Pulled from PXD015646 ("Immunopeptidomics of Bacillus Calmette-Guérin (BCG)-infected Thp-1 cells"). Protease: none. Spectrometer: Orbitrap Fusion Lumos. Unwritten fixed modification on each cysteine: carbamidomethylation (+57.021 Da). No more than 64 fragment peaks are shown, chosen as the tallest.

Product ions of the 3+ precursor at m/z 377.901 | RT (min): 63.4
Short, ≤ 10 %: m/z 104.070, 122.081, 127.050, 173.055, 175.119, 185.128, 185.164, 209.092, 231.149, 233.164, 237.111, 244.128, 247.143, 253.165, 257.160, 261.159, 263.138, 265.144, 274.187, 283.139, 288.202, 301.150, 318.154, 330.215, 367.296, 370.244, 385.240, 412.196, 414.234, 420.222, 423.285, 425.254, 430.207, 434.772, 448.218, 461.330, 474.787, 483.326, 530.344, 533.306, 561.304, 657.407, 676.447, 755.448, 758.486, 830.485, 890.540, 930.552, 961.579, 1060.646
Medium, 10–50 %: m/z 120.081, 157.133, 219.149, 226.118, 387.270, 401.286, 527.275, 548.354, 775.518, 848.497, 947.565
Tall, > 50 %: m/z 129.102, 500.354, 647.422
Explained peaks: F immonium 120.081, a2 157.133, internal-GD 173.055, b2 185.128, internal-FL-CO 233.164, internal-DK 244.128, y2-NH3 257.160, internal-FL 261.159, y2 274.187, internal-GDK 301.150, y3-NH3 370.244, y3 387.270, internal-LGDK 414.234, internal-GDKF 448.218, y4-NH3 483.326, y4 500.354, internal-FLLR 530.344, y5 647.422, y6-NH3 758.486, y6 775.518, y7 890.540, y8 947.565, y9 1060.646
Ranked matches:
#1 ALGDKFLLRV | 99%
PTMs: none | Explained intensity: 57% | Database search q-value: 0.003 | Protein: Myosin-binding protein H (MYBPH, Q13203) | Position in protein: 136-145 | Precursor neutral mass: 1130.681 Da